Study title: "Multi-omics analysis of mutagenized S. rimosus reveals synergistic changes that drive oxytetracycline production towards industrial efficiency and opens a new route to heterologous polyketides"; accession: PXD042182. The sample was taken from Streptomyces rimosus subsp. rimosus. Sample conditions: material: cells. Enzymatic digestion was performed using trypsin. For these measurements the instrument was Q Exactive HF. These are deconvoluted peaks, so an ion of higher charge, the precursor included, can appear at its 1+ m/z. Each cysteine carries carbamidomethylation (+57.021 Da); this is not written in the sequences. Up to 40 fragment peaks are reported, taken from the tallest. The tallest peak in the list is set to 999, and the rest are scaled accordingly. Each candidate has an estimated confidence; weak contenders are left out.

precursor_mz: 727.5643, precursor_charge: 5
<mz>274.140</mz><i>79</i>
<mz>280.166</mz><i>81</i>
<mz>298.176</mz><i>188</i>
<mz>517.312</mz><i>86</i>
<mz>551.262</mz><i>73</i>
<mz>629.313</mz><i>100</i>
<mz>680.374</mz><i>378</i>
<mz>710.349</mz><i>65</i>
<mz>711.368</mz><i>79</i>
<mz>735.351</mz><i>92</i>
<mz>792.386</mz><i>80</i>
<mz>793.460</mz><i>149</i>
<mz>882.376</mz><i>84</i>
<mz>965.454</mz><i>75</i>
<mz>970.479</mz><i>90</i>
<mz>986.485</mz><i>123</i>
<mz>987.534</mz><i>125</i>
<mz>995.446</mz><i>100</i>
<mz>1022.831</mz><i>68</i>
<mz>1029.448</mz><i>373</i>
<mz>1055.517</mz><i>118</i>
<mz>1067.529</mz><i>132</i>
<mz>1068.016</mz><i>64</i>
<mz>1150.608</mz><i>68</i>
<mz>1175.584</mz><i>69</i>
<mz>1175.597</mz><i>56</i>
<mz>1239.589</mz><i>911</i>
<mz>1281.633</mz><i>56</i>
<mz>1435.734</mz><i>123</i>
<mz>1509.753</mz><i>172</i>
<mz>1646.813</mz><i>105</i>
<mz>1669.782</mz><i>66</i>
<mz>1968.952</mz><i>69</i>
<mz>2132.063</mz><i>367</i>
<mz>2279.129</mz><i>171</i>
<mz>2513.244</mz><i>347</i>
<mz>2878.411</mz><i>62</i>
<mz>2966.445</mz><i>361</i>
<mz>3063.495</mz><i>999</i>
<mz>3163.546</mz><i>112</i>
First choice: TATPVTPSAASHPHFPTSSLHDLMYGHIYASALR, probability 90%
PTMs: none
Formula: C163H245N45O48S
Monoisotopic mass: 3632.7834 Da
Mass error: +0.5 ppm
Matched intensity: 57%
Protein match: Multifunctional cyclase-dehydratase-3-O-methyl transferase TcmN (tcmN2, A0ABY3Z1Q4)
Protein positions: 2-35
Peak labels:
517.312  y5
680.374  y6
793.460  y7
987.534  y9
1150.608  y10
1281.633  y11
1509.753  y13
1646.813  y14
2132.063  y19
2279.129  y20
2513.244  y22
2966.445  y27
3063.495  y28
1055.517  y29+++
274.140  b3
280.166  internal-TPV-H2O
298.176  internal-TPV
551.262  internal-PSAASH